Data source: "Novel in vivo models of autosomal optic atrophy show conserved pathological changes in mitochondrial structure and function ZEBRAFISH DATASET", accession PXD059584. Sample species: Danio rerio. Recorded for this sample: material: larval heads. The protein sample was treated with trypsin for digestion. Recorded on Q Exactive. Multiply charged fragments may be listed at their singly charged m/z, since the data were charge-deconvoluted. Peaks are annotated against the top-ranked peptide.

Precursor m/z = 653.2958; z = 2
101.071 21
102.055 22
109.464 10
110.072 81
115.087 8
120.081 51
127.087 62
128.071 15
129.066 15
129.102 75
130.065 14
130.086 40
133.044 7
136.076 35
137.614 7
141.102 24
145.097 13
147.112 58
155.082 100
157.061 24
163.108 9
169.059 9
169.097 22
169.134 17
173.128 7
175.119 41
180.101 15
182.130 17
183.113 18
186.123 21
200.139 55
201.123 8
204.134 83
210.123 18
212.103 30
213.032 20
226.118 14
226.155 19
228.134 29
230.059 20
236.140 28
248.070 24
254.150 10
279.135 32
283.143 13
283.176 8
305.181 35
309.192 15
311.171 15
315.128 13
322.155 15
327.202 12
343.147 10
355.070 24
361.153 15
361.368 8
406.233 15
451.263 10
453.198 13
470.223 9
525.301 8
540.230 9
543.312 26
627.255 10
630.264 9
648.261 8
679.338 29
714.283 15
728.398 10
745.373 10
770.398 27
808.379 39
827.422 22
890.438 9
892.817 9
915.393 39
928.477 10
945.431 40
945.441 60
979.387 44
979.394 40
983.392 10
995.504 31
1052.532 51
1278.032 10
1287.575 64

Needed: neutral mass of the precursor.
Evaluating 2 × (m/z − 1.00728) gives 1304.577 Da.

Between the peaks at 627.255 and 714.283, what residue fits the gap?
The two peaks differ by 87.028; this matches serine (S), residue mass 87.032.

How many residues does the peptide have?
Residue count: 11.

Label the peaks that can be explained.
y1 +K	147.112
y2 +G	204.134
y3 +T	305.181
y4 +T	406.233
y6 +SW	679.338
y7 +E	808.379
y8 +H	945.441
b2 +C[+57.0215]S	248.070
b3 +L	361.153
b5 +HE	627.255
b6 +S	714.283
y1-H2O	129.102
y1-NH3	130.086
y2-H2O	186.123
b2-H2O	230.059
b3-H2O	343.147
b8-H2O	983.392
a1	133.044
immonium E	102.055
immonium H	110.072

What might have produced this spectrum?
C[+57.0215]SLHESWTTGK, 0.99

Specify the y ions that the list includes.
y1, y2, y3, y4, y6, y7 and y8.

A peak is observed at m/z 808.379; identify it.
Ion: y7. m/z: 808.379. Corresponds to the last 7 residues (ESWTTGK), charge 1+.